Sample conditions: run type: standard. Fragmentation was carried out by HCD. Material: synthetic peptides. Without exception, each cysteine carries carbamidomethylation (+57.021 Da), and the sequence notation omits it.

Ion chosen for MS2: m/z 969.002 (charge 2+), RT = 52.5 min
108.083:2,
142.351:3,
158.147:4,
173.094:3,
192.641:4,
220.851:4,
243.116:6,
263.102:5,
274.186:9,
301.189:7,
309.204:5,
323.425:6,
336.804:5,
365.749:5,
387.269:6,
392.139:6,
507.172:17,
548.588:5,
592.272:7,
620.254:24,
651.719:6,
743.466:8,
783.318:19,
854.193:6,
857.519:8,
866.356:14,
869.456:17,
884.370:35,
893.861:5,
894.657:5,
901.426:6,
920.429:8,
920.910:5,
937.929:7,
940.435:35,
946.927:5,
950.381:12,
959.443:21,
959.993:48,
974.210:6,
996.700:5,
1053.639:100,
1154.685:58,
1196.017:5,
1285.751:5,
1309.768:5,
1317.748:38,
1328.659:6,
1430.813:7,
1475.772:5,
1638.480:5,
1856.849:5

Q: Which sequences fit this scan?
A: DFEDLYTPVNGSIVIVR
Chance of being right: 99%

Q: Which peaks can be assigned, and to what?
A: 263.102 b2, 274.186 y2, 387.269 y3, 392.139 b3, 507.172 b4, 620.254 b5, 743.466 y7, 783.318 b6, 857.519 y8, 866.356 b7-H2O, 884.370 b7, 959.993 prec-H2O++, 1053.639 y10, 1154.685 y11, 1317.748 y12, 1430.813 y13

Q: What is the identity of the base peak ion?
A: m/z 1053.639 is due to y10, that is, the last 10 residues (PVNGSIVIVR), charge 1+.

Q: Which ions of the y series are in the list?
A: y2, y3, y7, y8, y10, y11, y12 and y13.

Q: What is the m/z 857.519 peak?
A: The signal at m/z 857.519 is annotated y8: the last 8 residues (NGSIVIVR), charge 1+.

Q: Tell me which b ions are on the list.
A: b2, b3, b4, b5, b6 and b7.